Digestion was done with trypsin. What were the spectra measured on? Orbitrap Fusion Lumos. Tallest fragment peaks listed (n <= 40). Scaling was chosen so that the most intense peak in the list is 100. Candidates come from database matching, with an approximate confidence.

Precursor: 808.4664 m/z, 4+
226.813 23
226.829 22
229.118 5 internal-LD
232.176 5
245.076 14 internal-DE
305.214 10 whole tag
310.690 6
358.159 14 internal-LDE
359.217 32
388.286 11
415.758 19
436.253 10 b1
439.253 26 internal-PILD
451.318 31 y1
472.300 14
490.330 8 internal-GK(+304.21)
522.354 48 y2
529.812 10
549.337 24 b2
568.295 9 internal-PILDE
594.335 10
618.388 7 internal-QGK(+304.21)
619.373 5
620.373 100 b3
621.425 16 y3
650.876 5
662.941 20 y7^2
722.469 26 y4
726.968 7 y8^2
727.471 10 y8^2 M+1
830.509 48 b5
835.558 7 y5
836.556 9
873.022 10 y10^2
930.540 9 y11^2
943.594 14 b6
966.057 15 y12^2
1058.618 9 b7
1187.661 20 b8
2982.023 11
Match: (+304.21)-MIAPILDEIADEYQGK(+304.21)LTVAK(+304.21)
Certainty: 99%
Also possible: n/a
PTMs: a TMTpro tag on the N-terminus, a TMTpro tag on K16 and a TMTpro tag on K21
Molecular formula: C128[13C]21H247N27[15N]6O42S
Measured neutral mass: 3229.836 Da